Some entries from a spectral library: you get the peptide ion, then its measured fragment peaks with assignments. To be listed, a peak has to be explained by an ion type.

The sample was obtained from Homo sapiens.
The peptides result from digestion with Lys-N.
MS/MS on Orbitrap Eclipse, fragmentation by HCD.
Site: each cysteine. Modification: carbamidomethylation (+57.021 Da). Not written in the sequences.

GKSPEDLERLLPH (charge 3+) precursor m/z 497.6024
156.076,549 "y1"
186.123,819 "b2"
235.118,409 "y2-H2O"
253.128,1000 "y2"
256.129,173 "b3-NH3"
273.155,131 "b3"
342.126,95 "internal PED"
439.265,102 "y7++"
491.929,92 "prec-NH3+++"
561.297,96 "y9++"
563.298,152 "b10++"
609.824,785 "y10++"
619.836,120 "b11++"
764.436,127 "y6"
877.517,121 "y7"
992.550,210 "y8"
1121.592,193 "y9"
Match probability: 0.85